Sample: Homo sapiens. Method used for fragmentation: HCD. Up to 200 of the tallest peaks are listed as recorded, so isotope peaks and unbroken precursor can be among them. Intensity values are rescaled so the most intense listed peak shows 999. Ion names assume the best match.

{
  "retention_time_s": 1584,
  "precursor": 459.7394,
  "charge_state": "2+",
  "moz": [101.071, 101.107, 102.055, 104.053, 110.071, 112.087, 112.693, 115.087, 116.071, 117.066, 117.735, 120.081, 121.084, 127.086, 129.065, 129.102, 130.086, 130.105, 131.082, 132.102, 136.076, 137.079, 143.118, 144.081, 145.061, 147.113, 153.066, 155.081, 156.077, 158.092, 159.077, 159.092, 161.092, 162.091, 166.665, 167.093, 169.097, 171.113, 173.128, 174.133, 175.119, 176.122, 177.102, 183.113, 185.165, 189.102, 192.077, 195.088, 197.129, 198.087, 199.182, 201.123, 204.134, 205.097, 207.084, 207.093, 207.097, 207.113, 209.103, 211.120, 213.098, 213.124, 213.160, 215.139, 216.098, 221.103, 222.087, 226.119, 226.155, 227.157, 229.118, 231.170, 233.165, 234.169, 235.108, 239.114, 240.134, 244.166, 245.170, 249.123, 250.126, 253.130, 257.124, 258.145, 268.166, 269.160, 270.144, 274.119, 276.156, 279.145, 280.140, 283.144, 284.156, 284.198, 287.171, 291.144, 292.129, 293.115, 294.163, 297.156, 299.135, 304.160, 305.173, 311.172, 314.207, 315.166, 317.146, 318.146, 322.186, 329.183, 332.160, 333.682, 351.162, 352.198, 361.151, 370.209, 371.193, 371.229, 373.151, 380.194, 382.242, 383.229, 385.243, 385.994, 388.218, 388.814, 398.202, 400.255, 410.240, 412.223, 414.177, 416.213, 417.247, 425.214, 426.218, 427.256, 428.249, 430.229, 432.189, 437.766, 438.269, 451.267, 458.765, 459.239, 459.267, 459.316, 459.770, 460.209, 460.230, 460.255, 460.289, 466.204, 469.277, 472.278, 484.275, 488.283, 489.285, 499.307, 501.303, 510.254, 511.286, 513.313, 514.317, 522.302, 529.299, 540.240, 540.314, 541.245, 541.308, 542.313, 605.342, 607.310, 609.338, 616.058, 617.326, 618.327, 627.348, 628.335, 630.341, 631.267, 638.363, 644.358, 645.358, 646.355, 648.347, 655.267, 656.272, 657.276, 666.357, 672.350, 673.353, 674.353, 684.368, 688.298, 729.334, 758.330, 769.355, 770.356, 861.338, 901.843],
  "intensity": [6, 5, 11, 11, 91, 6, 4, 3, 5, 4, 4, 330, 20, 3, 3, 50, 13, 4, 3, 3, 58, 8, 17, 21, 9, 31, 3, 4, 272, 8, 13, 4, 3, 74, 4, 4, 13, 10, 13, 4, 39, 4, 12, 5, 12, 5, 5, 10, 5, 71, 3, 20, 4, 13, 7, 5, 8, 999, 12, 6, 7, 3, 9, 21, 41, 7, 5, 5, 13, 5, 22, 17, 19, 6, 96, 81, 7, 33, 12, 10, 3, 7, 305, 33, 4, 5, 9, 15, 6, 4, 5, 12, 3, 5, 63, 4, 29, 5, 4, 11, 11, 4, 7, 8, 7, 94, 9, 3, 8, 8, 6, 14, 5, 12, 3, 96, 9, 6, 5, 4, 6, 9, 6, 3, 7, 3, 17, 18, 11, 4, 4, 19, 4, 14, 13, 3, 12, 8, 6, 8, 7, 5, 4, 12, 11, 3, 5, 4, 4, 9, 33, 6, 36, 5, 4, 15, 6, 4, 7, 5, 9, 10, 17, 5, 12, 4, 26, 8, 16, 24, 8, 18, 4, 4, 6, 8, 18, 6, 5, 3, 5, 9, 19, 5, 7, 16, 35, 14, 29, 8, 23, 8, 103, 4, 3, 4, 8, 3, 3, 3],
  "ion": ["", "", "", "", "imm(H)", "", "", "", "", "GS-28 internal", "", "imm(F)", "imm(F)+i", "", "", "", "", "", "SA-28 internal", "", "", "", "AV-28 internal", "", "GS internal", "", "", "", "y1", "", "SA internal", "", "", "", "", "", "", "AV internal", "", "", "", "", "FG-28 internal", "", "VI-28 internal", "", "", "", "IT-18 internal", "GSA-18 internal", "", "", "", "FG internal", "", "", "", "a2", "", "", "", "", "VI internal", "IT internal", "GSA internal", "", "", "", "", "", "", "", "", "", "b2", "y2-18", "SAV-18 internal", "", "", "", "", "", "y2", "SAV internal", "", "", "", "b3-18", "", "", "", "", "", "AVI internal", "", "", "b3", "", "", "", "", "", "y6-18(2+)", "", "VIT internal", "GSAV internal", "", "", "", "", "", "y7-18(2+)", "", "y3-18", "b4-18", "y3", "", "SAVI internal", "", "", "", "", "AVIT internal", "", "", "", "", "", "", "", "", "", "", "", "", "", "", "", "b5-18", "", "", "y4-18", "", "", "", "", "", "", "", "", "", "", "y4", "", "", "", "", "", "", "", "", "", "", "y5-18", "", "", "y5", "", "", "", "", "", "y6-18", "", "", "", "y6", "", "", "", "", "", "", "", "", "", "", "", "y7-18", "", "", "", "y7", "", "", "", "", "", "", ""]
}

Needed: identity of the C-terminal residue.
H (histidine).

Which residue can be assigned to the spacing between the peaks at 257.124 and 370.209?
For a gap of 113.085, the match is leucine or isoleucine (L/I), with residue mass 113.084.

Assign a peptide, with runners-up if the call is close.
  SFGSAVITH (prob. 0.99)

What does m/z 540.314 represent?
The ion at m/z 540.314 is y5, corresponding to the last 5 residues (AVITH), charge 1+.

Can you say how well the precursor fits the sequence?
The theoretical m/z is 459.7376, which gives an error of +3.9 ppm.

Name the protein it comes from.
Aquaporin-1 (AQP1, P29972), residues 196 to 204.

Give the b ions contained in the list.
b2 and b3.